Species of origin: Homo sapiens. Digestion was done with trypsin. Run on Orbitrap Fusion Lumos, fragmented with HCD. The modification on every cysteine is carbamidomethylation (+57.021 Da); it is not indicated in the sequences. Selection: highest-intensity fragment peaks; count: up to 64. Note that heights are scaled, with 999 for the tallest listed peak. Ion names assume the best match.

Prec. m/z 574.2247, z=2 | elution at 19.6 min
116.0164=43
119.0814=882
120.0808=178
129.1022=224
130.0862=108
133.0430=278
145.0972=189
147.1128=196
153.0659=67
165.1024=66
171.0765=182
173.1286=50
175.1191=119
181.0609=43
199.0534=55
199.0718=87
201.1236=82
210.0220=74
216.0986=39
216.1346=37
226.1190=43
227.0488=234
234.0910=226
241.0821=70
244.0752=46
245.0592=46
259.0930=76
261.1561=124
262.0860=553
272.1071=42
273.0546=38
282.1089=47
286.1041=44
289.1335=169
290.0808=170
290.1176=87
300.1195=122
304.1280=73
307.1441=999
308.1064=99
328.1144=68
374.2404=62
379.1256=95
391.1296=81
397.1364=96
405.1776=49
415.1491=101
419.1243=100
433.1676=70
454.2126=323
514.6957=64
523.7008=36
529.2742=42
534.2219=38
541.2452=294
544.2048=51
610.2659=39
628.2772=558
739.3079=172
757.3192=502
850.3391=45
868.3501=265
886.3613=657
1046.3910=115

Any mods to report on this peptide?
None to report.

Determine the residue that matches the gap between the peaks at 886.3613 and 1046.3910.
The interval measures 160.0297 and matches cysteine (C) with carbamidomethylation, residue mass 160.0306.

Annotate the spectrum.
147.1128 [y1], 307.1441 [y2], 454.2126 [y3], 541.2452 [y4], 628.2772 [y5], 757.3192 [y6], 886.3613 [y7], 1046.3910 [y8], 523.7008 [y8^2], 262.0860 [b2], 391.1296 [b3], 129.1022 [y1-H2O], 130.0862 [y1-NH3], 289.1335 [y2-H2O], 290.1176 [y2-NH3], 610.2659 [y5-H2O], 739.3079 [y6-H2O], 868.3501 [y7-H2O], 514.6957 [y8-H2O^2], 244.0752 [b2-H2O], 234.0910 [a2], 241.0821 [internal EE-H2O], 259.0930 [internal EE], 290.0808 [internal CE], 308.1064 [internal FC], 419.1243 [internal CEE], 120.0808 [imm F], 133.0430 [imm C(cam)]

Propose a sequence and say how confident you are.
TCEESSFCK (prob. 99%)

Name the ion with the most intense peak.
What appears at m/z 307.1441 is y2, namely the last 2 residues (CK), charge 1+.

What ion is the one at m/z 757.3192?
Ion: y6. m/z: 757.3192. Corresponds to the last 6 residues (ESSFCK), charge 1+.

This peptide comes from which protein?
Neutral alpha-glucosidase AB (GANAB, Q14697), residues 40 to 48.